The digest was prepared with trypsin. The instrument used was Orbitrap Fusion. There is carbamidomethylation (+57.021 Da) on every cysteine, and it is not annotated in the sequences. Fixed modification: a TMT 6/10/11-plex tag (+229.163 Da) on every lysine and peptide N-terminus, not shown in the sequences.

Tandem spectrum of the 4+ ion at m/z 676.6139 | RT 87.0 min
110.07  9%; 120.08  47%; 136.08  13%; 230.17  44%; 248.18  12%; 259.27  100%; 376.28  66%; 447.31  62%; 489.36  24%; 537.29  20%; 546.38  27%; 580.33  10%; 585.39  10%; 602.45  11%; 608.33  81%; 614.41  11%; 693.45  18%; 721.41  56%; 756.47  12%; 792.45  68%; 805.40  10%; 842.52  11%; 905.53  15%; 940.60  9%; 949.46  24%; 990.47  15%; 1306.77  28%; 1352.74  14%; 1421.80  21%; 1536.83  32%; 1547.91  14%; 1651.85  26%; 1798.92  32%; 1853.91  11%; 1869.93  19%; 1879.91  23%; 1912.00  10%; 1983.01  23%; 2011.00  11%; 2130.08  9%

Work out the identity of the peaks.
376.28: y1, 447.31: y2, 546.38: y3, 693.45: y4, 1306.77: y9, 1421.80: y10, 1536.83: y11, 1651.85: y12, 1798.92: y13, 1912.00: y14, 537.29: b3, 608.33: b4, 721.41: b5, 792.45: b6, 905.53: b7, 949.46: b15 2+, 2011.00: b16, 1879.91: b15-H2O, 580.33: a4, 1983.01: a16, 120.08: imm(F), 136.08: imm(Y), 230.17: cleaved tag

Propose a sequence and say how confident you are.
GSYAIALFDN[+0.9840]DNRETIFVAK
Posterior probability: 0.85
Not ruled out: GSYAIALFDNDN[+0.9840]RETIFVAK (confidence 0.10)

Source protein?
Glutamine--fructose-6-phosphate aminotransferase [isomerizing] (glmS, P0CI73), residues 154 to 173.